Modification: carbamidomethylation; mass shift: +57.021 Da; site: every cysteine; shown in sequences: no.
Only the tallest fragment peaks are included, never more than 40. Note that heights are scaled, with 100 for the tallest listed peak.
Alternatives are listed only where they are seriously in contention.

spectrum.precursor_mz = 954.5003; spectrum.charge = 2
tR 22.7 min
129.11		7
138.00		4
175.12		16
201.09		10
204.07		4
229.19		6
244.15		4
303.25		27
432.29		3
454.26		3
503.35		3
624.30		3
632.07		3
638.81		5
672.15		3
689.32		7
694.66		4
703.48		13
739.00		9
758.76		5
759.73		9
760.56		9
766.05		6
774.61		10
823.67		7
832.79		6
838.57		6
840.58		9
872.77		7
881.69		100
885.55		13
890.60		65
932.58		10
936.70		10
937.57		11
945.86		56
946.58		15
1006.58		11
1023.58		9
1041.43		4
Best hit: RRTEETLHPVGEAAVDK (secure, 99%)
Chemical formula: C80H134N26O28
Theoretical neutral mass: 1906.9861 Da
Error: -0.0 ppm
Share of listed intensity explained: 47%
Backbone bonds with an ion: 6 of 16
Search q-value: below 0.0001
Protein match: Propionyl-CoA carboxylase beta chain (MSMEG_1813, A0QTE7)
Position in protein: 27-43
Organism: Mycolicibacterium smegmatis
Precursor neutral mass: 1906.986 Da
Fragment ions: b16(2+) 881.69, prec-H2O(2+) 945.86, b12(2+) 703.48, y9 885.55, b8-NH3 1006.58, b14(2+) 774.61, b8 1023.58, b13(2+) or y14-H2O(2+) 739.00, y7 689.32, y2-H2O 244.15, y4 432.29, y5 503.35

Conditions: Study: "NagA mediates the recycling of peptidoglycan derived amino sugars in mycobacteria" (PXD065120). This sample is of Mycolicibacterium smegmatis origin. The sample: material: whole cells; medium: Middlebrook 7H9; time: mid-exponential phase (OD600 0.8); genotype: nagA deletion mutant. Digestion protease: trypsin. Measured on Orbitrap Fusion. Fragments were measured at unit resolution, so match them within 0.5 m/z.